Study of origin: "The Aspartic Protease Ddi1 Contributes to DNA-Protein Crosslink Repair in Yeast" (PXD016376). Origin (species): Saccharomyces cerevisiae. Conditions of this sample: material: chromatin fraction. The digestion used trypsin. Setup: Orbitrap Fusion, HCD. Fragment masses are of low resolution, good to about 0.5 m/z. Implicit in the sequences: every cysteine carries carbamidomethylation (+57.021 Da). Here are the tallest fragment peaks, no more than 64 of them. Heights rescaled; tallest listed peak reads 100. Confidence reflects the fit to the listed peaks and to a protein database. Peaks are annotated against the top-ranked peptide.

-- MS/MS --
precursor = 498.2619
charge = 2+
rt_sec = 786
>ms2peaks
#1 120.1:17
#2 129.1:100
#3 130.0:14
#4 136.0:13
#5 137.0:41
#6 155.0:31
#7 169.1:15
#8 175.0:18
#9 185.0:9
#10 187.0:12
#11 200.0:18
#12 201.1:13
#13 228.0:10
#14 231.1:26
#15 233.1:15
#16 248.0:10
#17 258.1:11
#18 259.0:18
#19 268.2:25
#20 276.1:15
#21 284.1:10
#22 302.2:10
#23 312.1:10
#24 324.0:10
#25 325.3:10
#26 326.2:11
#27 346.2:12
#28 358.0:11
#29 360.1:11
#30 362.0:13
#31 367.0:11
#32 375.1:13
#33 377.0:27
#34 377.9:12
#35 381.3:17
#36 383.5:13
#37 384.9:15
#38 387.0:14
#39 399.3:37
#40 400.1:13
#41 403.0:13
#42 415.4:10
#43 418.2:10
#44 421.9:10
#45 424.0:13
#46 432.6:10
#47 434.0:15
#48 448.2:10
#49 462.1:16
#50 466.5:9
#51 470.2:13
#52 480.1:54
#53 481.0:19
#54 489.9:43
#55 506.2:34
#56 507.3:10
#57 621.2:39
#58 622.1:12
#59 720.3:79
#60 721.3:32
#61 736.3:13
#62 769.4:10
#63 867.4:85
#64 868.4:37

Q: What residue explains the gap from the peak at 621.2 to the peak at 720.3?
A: Observed difference: 99.1. Matching residue: valine (V). Residue mass: 99.1.

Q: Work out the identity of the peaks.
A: 175.0 [y1 +R], 377.0 [y3 +TT], 506.2 [y4 +E], 621.2 [y5 +D], 720.3 [y6 +V], 867.4 [y7 +F], 375.1 [b3 +KFV], 258.1 [b2-H2O or y2-H2O], 259.0 [b2-NH3 or y2-NH3], 276.1 [y2 or b2], 120.1 [Imm-F], 507.3 [y4 13C], 622.1 [y5 13C], 721.3 [y6 13C], 868.4 [y7 13C]

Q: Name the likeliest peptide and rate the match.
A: KFVDETTR
Est. probability: 0.99
Other candidates: none in contention